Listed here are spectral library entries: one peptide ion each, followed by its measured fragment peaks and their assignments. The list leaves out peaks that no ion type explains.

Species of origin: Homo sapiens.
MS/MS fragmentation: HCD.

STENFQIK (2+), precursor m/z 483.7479
879.45, 7.0 y7 / 861.44, 2.0 y7-H2O /
778.41, 100.0 y6 / 760.40, 20.2 y6-H2O /
649.37, 60.8 y5 / 632.34, 8.9 y5-NH3 /
579.23, 2.1 b5 / 562.22, 2.3 b5-NH3 /
535.32, 25.0 y4 / 519.22, 7.0 int. ENFQ /
503.26, 2.7 int. NFQI / 474.74, 14.1 precursor-H2O 2+ /
440.23, 4.5 y7 2+ / 432.17, 1.8 b4 /
431.23, 2.4 y7-H2O 2+ / 414.16, 1.8 b4-H2O /
391.16, 4.3 int. ENF / 390.18, 15.9 int. NFQ /
388.25, 10.4 y3 / 373.15, 12.6 int. ENF-H2O /
371.23, 10.4 y3-NH3 / 370.24, 7.5 y3-H2O /
300.12, 10.3 b3-H2O / 276.13, 12.5 int. FQ /
262.12, 2.8 int. NF / 260.20, 19.4 y2 /
244.09, 5.8 int. EN / 242.19, 2.0 y2-H2O /
234.12, 2.7 int. NF-CO / 231.10, 6.9 int. TE /
226.08, 4.9 int. EN-H2O / 213.09, 4.9 int. TE-H2O /
203.10, 8.7 int. TE-CO / 189.09, 31.1 b2 /
171.08, 26.8 b2-H2O / 161.09, 39.8 a2 /
147.11, 21.4 y1 / 130.09, 9.8 y1-NH3 /
129.10, 9.8 y1-H2O / 120.08, 8.6 imm(F)
Estimated probability: 99%